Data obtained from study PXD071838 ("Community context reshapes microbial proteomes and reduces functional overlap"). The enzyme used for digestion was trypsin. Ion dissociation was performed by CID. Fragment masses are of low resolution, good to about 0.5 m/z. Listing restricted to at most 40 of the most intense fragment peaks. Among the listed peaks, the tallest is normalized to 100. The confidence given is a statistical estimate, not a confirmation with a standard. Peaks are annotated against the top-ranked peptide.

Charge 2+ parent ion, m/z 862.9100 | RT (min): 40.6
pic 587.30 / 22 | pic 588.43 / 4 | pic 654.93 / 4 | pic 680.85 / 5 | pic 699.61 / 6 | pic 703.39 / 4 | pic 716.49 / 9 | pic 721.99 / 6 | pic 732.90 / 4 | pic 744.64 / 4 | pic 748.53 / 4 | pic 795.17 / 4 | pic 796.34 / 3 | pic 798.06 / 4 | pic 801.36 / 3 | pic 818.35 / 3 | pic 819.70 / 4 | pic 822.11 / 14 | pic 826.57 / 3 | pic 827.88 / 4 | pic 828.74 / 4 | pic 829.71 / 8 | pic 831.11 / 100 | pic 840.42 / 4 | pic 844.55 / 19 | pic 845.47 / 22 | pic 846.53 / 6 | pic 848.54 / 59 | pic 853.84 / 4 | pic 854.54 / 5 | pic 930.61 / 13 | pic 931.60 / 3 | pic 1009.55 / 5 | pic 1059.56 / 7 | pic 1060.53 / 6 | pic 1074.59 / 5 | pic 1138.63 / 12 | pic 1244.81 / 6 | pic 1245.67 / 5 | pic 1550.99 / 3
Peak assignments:
y5	587.30
y5 M+1	588.43
y6	716.49
y7	829.71
y8	930.61
y8 M+1	931.60
b9	1009.55
y9	1059.56
y9 M+1	1060.53
b10	1138.63
y11	1244.81
y11 M+1	1245.67
b14	1550.99
Sequence: AFM[Oxidation]DGKETIEPLSDR
How sure: very strong, 99%
Mods: oxidation on M3; Molecular formula: C73H117N19O27S; Theoretical neutral mass: 1723.8087 Da; Bond coverage: 7 of 14; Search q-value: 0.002; Protein match: DNA-directed RNA polymerase subunit beta' (rpoC, A0A1M5ZRN0); Species: Butyrivibrio fibrisolvens; Stretches of unproven order: A1-D4, G5-K6, P11-D14